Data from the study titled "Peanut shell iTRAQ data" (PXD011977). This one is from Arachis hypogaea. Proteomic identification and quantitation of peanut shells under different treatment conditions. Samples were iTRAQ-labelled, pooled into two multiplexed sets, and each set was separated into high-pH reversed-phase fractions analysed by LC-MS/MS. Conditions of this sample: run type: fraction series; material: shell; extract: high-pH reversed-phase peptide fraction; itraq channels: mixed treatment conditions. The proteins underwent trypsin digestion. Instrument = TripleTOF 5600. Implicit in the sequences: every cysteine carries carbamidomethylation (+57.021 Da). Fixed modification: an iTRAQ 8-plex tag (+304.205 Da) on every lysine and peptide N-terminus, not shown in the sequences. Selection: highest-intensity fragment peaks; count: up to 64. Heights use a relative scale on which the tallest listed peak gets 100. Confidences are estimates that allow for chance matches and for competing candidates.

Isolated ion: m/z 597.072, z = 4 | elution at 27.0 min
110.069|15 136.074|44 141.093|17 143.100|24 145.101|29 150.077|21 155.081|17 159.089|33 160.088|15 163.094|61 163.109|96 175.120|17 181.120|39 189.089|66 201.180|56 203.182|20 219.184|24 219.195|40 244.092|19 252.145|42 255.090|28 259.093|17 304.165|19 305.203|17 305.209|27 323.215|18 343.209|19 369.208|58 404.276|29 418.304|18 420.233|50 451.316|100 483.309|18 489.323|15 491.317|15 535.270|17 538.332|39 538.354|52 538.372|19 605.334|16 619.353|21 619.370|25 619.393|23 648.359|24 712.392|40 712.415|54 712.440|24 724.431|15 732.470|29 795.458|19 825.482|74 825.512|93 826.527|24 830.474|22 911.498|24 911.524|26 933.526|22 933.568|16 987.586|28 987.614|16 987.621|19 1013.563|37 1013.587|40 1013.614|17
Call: VSAGLAENQSLSEAWSK (99%)
Modifications: only the fixed ones; Calculated mass: 2384.2797 Da; Explained intensity: 16%; Order taken from the database: A3-G4, A6-E13
Peaks accounted for:
451.316 y1
538.354 y2
724.431 y3
795.458 y4
404.276 b1
491.317 b2
619.370 b4
732.470 b5
159.089 imm. W